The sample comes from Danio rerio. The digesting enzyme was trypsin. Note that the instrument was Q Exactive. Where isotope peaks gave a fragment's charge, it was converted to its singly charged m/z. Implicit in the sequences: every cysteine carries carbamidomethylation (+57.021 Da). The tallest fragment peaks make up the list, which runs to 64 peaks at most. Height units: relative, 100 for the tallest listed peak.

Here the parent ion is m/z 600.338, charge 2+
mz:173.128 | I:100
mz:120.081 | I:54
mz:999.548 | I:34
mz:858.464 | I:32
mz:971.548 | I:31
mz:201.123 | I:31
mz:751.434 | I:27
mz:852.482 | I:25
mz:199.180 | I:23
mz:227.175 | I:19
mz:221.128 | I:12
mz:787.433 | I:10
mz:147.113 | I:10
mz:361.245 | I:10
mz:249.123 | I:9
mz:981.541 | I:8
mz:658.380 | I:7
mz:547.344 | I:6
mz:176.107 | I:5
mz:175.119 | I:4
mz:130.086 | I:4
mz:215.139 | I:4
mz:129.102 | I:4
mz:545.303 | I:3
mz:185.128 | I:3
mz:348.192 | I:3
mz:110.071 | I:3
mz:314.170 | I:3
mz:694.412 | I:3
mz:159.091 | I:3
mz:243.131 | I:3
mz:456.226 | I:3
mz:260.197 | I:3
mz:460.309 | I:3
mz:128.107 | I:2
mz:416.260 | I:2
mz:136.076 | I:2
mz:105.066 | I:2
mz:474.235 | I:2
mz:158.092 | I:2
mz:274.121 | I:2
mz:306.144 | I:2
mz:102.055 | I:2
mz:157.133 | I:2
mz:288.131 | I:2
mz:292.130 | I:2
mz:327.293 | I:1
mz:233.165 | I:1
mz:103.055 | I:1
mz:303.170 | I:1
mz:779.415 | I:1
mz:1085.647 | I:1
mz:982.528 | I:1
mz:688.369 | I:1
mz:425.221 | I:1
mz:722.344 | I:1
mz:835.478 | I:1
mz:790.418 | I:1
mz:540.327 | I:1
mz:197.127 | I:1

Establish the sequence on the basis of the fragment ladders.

The precursor's neutral mass is 1198.661 Da, given m/z 600.338 and charge 2+.

Starting from water plus a proton (19.018), the y series reads from the C-terminus:
y1 147.113: +128.095 = K
y2 260.197: +113.084 = L/I
y3 361.245: +101.048 = T
y4 460.309: +99.064 = V
y5 547.344: +87.035 = S
y6 694.412: +147.068 = F
y7 751.434: +57.022 = G
y8 852.482: +101.048 = T
y9 999.548: +147.066 = F
Delta (MH+ - last y): 200.12 = a gap that fits L/I + S, or T + V (order open)

Series: b; read from: N-terminus; start: a proton (1.007):
b2 201.123: +200.116 = a gap that fits L/I + S, or T + V (order open)
b3 348.192: +147.069 = F

So far the sequence reads [gap 200.116]FTGFSVTLK, with masses in place of the unread parts. L is written for L/I.

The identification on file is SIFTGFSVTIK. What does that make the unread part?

The gap of 200.116 is SI, calculated 200.116.
The peptide's calculated mass is 1198.660 Da.

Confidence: 0.99
Annotation: 120.08 imm. F; 129.10 y1-H2O; 130.09 y1-NH3; 147.11 y1; 173.13 a2; 197.13 internal TI-H2O; 201.12 b2; 215.14 internal TI; 221.13 internal FT-CO; 249.12 internal FT; 260.20 y2; 292.13 internal GFS; 306.14 internal FTG; 348.19 b3; 361.25 y3; 460.31 y4; 547.34 y5; 694.41 y6; 722.34 b7-H2O; 751.43 y7; 852.48 y8; 981.54 y9-H2O; 982.53 y9-NH3; 999.55 y9